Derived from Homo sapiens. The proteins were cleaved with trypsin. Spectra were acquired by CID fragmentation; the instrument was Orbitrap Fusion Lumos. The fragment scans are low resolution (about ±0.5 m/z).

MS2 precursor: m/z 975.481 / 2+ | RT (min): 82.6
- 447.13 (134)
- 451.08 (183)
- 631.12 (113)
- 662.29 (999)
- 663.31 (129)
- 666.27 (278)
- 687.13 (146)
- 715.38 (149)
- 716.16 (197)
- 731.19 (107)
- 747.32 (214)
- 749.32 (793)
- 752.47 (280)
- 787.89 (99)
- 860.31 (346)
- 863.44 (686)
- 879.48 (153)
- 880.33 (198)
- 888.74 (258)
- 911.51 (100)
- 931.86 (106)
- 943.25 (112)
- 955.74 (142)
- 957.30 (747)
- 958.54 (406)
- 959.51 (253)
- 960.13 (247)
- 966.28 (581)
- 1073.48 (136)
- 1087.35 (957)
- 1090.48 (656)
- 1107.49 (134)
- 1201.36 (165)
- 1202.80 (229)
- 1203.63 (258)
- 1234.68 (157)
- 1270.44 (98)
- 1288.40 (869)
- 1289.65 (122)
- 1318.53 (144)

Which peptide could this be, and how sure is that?
* [+42.0106]-MDSAGQDINLNSPNK[+304.2071] (99%)

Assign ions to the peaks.
451.08 → y1
662.29 → y3
749.32 → y4
863.44 → y5
1090.48 → y7
1203.63 → y8
1318.53 → y9
752.47 → y11(2+)
787.89 → y12(2+)
447.13 → b4
860.31 → b8
1087.35 → b10
1201.36 → b11
1288.40 → b12
1073.48 → y7-NH3
1270.44 → b12-H2O
966.28 → prec-H2O(2+)
663.31 → y3 M+1